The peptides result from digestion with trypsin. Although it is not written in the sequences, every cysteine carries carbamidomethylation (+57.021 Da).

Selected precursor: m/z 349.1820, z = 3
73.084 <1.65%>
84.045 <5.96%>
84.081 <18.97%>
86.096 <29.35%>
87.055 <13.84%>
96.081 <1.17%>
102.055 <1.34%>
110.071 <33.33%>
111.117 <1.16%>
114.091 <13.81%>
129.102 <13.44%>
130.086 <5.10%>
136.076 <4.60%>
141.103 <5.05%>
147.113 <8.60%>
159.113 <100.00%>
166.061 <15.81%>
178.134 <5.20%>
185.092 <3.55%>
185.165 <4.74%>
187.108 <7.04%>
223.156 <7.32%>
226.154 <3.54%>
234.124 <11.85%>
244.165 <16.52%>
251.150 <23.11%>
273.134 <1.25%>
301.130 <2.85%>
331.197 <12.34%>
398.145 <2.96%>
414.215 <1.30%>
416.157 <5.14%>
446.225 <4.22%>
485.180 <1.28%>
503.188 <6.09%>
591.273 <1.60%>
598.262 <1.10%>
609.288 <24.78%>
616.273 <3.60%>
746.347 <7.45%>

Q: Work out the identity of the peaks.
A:
m/z 84.081: imm K-NH3
m/z 86.096: imm L/I
m/z 110.071: imm H
m/z 129.102: y1-H2O
m/z 130.086: y1-NH3
m/z 136.076: imm Y
m/z 147.113: y1
m/z 159.113: a2
m/z 185.092: int. SP
m/z 187.108: b2
m/z 223.156: int. LH-CO
m/z 226.154: y2-H2O
m/z 244.165: y2
m/z 251.150: int. LH
m/z 273.134: int. HY-CO
m/z 301.130: int. HY
m/z 331.197: y3
m/z 414.215: int. LHY
m/z 416.157: int. HYD
m/z 446.225: y4
m/z 503.188: int. HYDS
m/z 591.273: y5-H2O
m/z 609.288: y5
m/z 746.347: y6

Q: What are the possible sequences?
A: SVLHYDSPK, secure

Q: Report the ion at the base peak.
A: The signal at m/z 159.113 is annotated a2: the first 2 residues (SV), charge 1+, minus CO.